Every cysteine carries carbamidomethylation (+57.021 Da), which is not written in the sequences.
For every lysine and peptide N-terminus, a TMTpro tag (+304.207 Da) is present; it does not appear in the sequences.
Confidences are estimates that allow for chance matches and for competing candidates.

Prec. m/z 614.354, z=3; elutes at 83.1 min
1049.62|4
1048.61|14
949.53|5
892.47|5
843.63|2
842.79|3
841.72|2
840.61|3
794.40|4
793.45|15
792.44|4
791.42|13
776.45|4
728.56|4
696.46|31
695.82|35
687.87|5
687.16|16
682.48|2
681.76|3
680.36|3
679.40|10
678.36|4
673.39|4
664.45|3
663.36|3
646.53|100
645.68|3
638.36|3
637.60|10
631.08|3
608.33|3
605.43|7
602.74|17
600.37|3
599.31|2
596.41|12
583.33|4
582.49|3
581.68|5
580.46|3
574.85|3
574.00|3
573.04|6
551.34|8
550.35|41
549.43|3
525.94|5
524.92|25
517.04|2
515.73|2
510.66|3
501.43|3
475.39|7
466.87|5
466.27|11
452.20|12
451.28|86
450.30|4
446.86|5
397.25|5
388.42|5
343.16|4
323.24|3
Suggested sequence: MNLQTGVNEVK
Estimated probability: 99%
Molecular formula: C67[13C]14H139N17[15N]4O24S | Matched intensity: 64% | Bonds covered: 6 of 10 | Protein: Nucleotide exchange factor SIL1 (Sil1, Q6P6S4) | Residues: 93-103 | Order taken from the database: M1-L3, T5-V7
Fragment ions:
1049.62|4 [b7 13C]
1048.61|14 [b7]
949.53|5 [?]
892.47|5 [?]
843.63|2 [?]
842.79|3 [?]
841.72|2 [?]
840.61|3 [?]
794.40|4 [y4 13C]
793.45|15 [y4]
792.44|4 [b4 13C]
791.42|13 [b4]
776.45|4 [y4-NH3]
728.56|4 [?]
696.46|31 [?]
695.82|35 [b10^2+]
687.87|5 [?]
687.16|16 [?]
682.48|2 [?]
681.76|3 [?]
680.36|3 [y3 13C]
679.40|10 [y3]
678.36|4 [?]
673.39|4 [?]
664.45|3 [?]
663.36|3 [b3]
646.53|100 [y9^2+ or b9^2+]
645.68|3 [?]
638.36|3 [?]
637.60|10 [y9-H2O^2+ or b9-H2O^2+]
631.08|3 [?]
608.33|3 [?]
605.43|7 [?]
602.74|17 [?]
600.37|3 [?]
599.31|2 [?]
596.41|12 [?]
583.33|4 [?]
582.49|3 [?]
581.68|5 [?]
580.46|3 [?]
574.85|3 [?]
574.00|3 [?]
573.04|6 [?]
551.34|8 [y2 13C]
550.35|41 [y2]
549.43|3 [?]
525.94|5 [?]
524.92|25 [b7^2+]
517.04|2 [?]
515.73|2 [?]
510.66|3 [?]
501.43|3 [?]
475.39|7 [?]
466.87|5 [?]
466.27|11 [b6-H2O^2+ or y6-H2O^2+]
452.20|12 [y1 13C]
451.28|86 [y1]
450.30|4 [?]
446.86|5 [?]
397.25|5 [?]
388.42|5 [?]
343.16|4 [?]
323.24|3 [?]

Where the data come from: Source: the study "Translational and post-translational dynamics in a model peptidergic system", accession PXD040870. The sample was obtained from Rattus norvegicus. Conditions of this sample: strain: Sprague Dawley; material: supraoptic nucleus (neuronal cell bodies); group: treatments mixed within TMT plex: control and 48 h water deprivation; fraction: 13. Protein cleavage by trypsin. Acquired on Orbitrap Fusion Lumos with CID. MS2 resolution: low (0.5 m/z tolerance).